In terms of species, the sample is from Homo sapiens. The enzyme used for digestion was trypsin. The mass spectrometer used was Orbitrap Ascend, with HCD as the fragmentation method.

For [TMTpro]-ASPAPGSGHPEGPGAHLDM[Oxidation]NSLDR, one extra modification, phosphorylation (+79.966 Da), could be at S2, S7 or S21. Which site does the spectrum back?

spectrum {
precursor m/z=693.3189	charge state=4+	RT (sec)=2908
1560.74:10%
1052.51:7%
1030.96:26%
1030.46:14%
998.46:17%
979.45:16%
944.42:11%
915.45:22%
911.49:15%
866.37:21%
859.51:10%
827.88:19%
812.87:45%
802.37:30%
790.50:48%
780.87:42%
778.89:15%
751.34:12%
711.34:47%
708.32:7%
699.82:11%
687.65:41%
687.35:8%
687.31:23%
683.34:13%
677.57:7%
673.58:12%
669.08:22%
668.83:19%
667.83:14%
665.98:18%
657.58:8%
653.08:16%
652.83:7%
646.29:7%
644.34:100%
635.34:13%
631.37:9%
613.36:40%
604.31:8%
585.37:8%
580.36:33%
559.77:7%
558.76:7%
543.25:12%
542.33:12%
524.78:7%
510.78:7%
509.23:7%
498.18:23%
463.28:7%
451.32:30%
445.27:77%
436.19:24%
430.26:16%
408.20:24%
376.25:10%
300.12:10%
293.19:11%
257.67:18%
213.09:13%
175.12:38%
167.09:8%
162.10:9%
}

S2 fits y20+++ at 687.31, b4 at 711.34 and y20++ at 1030.46; the alternative, S7, fails to. Modification at S2 explains y20+++ at 687.31, b4 at 711.34 and y15++ at 812.87; modification at S21 does not. The modification lies on S2, hence [TMTpro]-AS[Phospho]PAPGSGHPEGPGAHLDM[Oxidation]NSLDR.

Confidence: 99%
Fragment annotation: 175.12 = y1; 376.25 = b1; 436.19 = internal PGSGH; 445.27 = b2-H3PO4; 509.23 = internal PEGPGA; 524.78 = b9-H3PO4++; 542.33 = b3-H3PO4; 543.25 = b2; 558.76 = y9++; 604.31 = y5; 613.36 = b4-H3PO4; 667.83 = y13-CH4SO++; 668.83 = precursor-H3PO4++++; 669.08 = precursor-H3PO4++++ 13C; 683.34 = a4; 687.31 = y20+++; 687.65 = y20+++ 13C; 699.82 = y13++; 711.34 = b4; 751.34 = y6; 778.89 = b15-H3PO4++; 780.87 = y15-CH4SO++; 802.37 = y7-CH4SO; 812.87 = y15++; 827.88 = b15++; 866.37 = y7; 911.49 = b8-H3PO4; 915.45 = y8-CH4SO; 944.42 = y18-H2O++; 979.45 = y8; 998.46 = y20-CH4SO++; 1030.46 = y20++; 1030.96 = y20++ 13C; 1052.51 = y9-CH4SO; 1560.74 = y15-CH4SO